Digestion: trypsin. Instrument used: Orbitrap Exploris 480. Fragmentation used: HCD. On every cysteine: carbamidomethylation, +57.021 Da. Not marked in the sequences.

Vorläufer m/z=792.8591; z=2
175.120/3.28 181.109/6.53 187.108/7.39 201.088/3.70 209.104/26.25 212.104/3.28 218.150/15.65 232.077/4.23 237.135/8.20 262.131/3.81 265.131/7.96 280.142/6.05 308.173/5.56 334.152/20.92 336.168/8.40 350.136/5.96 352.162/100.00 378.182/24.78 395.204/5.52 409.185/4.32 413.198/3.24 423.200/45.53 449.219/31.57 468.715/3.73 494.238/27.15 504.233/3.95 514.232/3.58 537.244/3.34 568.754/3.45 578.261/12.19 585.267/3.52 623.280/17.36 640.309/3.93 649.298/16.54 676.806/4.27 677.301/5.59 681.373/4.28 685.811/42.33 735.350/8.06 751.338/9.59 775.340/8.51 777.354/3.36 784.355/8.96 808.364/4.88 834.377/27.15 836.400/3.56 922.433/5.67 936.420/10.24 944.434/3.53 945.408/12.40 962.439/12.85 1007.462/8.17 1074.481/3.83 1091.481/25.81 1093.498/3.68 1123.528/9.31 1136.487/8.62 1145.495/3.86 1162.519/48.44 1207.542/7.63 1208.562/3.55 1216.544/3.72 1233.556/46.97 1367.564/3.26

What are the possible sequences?
DVHAAEQGQAEACAK, almost certain

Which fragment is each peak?
181.109 [internal HA-28] | 187.108 [a2] | 201.088 [internal AE] | 209.104 [internal HA] | 218.150 [y2] | 232.077 [internal AC] | 237.135 [internal VH] | 280.142 [internal HAA] | 308.173 [internal VHA] | 334.152 [b3-18] | 352.162 [b3] | 378.182 [y3] | 395.204 [a4] | 409.185 [internal HAAE] | 423.200 [b4] | 449.219 [y4] | 468.715 [b9^2] | 494.238 [b5] | 504.233 [b10^2] | 537.244 [y10-18^2] | 568.754 [b11^2] | 578.261 [y5] | 623.280 [b6] | 649.298 [y6] | 676.806 [y13-18^2] | 677.301 [y13-17^2] | 685.811 [y13^2] | 735.350 [y14^2] | 751.338 [b7] | 777.354 [y7] | 808.364 [b8] | 834.377 [y8] | 936.420 [b9] | 944.434 [y9-18] | 945.408 [y9-17] | 962.439 [y9] | 1007.462 [b10] | 1091.481 [y10] | 1145.495 [y11-17] | 1162.519 [y11] | 1207.542 [b12] | 1233.556 [y12] | 1367.564 [b13]

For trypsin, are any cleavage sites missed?
Count: 0.

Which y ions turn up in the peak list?
y2, y3, y4, y5, y6, y7, y8, y9, y10, y11, y12, y13 and y14.

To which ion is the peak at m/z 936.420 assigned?
Assignment for m/z 936.420: b9, i.e. the first 9 residues (DVHAAEQGQ), charge 1+.